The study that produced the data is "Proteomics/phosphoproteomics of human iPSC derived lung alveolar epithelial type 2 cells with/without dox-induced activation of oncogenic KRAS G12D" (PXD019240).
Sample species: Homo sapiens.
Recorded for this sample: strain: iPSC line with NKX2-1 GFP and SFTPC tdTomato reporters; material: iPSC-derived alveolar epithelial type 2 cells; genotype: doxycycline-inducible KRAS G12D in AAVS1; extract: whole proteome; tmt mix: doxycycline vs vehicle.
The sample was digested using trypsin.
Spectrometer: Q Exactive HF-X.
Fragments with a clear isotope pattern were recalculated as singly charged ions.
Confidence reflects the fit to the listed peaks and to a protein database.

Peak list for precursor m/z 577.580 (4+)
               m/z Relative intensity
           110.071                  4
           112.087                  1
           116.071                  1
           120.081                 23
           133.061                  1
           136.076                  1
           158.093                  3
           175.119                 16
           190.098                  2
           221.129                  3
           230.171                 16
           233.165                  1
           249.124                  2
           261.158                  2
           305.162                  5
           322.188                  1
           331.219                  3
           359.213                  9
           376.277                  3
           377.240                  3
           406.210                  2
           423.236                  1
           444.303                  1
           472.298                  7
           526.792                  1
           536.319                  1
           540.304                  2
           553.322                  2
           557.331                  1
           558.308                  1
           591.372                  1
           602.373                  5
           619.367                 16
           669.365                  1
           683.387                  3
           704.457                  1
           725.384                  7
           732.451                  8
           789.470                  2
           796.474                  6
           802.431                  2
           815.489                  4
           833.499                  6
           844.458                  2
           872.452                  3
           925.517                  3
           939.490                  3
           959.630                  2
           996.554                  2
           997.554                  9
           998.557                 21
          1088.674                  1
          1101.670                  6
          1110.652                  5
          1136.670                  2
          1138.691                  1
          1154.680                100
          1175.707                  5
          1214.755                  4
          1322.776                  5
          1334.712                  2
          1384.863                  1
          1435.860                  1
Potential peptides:
  [TMT6plex]-FYQGFLFSEK[TMT6plex]PEK[TMT6plex] (confidence 0.99)
Molecular formula: C103[13C]12H170N19[15N]3O27; Cleavages seen: 10 of 12; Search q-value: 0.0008; Organism: Homo sapiens
Assignments: [(120.081, "imm. F"), (136.076, "imm. Y"), (230.171, "intact tag"), (376.277, "y1"), (377.240, "b1"), (540.304, "b2"), (602.373, "y3"), (725.384, "b4"), (844.458, "a5"), (872.452, "b5"), (959.630, "y4"), (1088.674, "y5"), (1175.707, "y6"), (1322.776, "y7"), (1435.860, "y8")]